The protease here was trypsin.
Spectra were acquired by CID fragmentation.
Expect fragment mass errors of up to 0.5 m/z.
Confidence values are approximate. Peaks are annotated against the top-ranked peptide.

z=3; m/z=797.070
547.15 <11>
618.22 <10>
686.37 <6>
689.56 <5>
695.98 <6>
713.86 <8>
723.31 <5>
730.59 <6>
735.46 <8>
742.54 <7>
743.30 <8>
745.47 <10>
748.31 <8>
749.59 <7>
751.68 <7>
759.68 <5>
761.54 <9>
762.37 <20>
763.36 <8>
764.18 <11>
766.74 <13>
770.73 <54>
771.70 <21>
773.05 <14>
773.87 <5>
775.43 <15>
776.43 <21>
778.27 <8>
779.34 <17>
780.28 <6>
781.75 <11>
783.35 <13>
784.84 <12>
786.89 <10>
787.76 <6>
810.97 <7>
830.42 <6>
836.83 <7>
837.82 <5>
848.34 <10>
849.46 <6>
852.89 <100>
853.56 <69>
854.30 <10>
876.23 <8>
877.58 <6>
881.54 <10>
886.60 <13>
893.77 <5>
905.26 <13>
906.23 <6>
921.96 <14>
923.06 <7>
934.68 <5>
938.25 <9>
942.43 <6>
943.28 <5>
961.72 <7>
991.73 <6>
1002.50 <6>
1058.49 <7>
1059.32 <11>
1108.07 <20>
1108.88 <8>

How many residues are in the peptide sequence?
Number of residues: 22.

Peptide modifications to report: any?
Yep: carbamidomethylation on C19.

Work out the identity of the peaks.
b15-18^2 (762.37), b21^2 (1108.07), b18^2 (921.96), b17^2 (886.60), y8 (905.26), y4 (547.15), y5 (618.22), y7 (848.34), b14^2 (743.30), b20^2 (1058.49), b16^2 (836.83), y8 13C (906.23), y7 13C (849.46)

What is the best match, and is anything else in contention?
#1 ATGSEREAQAEQLLGMVAC[Carbamidomethyl]LVR: 99%

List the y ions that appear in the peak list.
y4, y5, y7 and y8.

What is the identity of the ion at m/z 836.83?
The signal at m/z 836.83 corresponds to b16^2, namely the first 16 residues (ATGSEREAQAEQLLGM), charge 2+.

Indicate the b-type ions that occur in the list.
b14, b16, b17, b18, b20 and b21.